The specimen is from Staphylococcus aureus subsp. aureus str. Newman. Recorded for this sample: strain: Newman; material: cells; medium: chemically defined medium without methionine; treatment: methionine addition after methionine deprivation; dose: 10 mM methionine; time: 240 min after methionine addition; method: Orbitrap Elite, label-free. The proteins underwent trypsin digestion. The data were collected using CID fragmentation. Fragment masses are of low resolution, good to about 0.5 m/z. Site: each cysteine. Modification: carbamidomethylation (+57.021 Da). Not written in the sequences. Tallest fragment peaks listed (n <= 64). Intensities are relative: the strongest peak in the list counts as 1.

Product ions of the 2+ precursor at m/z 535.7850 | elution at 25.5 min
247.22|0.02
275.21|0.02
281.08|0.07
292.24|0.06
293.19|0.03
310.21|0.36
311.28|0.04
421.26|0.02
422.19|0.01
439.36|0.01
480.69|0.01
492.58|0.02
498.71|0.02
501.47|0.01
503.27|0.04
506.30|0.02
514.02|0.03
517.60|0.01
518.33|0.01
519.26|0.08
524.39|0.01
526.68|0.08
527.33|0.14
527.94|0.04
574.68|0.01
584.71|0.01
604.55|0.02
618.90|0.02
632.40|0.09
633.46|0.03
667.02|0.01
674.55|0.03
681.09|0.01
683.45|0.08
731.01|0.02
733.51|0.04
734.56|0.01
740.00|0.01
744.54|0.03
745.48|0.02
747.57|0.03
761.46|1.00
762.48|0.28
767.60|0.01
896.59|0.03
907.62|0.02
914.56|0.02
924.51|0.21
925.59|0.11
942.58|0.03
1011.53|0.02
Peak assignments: 310.21: y2 +YK; 519.26: b4; 632.40: b5 +L; 761.46: b6 +E; 924.51: b7 +Y; 292.24: y2-H2O; 421.26: y3-H2O; 744.54: b6-NH3; 733.51: a6; 526.68: parent-H2O 2+; 633.46: b5 isotope; 762.48: b6 isotope; 925.59: b7 isotope
Peptide: RFTNLEYK 0.99
Share of listed intensity explained: 71%
Backbone bonds with an ion: 4 of 7
Protein: Activator of Hsp90 ATPase homologue 1/2-like C-terminal domain-containing protein (NWMN_2226, A0A0H3KIF7)
Location: 130-137
Neutral mass: 1069.555 Da